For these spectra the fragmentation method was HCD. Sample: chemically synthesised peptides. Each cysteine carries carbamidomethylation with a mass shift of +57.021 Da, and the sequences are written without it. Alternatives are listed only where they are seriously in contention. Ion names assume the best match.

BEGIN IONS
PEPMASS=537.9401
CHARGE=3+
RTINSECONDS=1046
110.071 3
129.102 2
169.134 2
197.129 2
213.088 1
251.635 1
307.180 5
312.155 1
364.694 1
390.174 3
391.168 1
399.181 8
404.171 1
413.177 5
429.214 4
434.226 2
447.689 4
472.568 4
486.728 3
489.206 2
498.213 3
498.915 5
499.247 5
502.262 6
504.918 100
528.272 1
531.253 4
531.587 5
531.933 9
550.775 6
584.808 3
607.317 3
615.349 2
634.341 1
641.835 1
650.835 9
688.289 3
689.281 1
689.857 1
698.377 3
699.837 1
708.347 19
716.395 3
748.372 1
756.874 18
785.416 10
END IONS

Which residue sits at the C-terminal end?
Arginine (R).

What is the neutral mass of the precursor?
1610.798 Da, i.e. (m/z − 1.00728) × 3.

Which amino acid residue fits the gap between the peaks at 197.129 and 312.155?
A difference of 115.026 is observed; it matches aspartate (D), residue mass 115.027.

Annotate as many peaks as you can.
y5^2+ 307.180, y6^2+ 364.694, y7^2+ 429.214, y8^2+ 486.728, y9^2+ 550.775, y10^2+ 607.317, y11^2+ 650.835, y11^3+ 434.226, y12^2+ 708.347, y12^3+ 472.568, y13^2+ 756.874, y13^3+ 504.918, b2 197.129, b3 312.155, y11-H2O^2+ 641.835, y12-NH3^2+ 699.837, a2 169.134, prec-H2O^3+ 531.933

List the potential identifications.
VPDSLKDEDNARPR (confidence 0.99)